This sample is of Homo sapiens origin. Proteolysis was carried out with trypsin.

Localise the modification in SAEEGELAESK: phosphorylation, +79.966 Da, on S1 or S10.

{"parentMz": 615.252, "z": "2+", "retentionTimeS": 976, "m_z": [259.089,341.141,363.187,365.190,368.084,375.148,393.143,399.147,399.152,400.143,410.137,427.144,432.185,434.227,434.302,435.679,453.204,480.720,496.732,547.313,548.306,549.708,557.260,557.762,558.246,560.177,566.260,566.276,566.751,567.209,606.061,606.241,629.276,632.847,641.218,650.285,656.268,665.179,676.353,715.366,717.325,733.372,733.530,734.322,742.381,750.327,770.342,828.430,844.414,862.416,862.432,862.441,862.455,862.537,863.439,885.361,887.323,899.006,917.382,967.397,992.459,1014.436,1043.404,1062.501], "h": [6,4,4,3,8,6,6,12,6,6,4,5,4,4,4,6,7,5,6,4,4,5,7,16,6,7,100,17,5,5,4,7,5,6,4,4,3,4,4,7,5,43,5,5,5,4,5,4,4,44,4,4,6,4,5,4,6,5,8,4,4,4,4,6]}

The modification is placed on S1, which gives S(ph)AEEGELAESK. A modification at S1 accounts for b3 at 368.084, y7 at 733.372 and y8 at 862.416, whereas one at S10 does not.

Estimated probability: 0.99
Ion assignments: 363.187: y3 | 368.084: b3 | 399.152: b4-98 | 434.227: y4 | 547.313: y5 | 566.260: precursor-98^2 | 606.241: precursor-18^2 | 665.179: b6-18 | 676.353: y6 | 715.366: y7-18 | 733.372: y7 | 844.414: y8-18 | 862.416: y8 | 1062.501: y10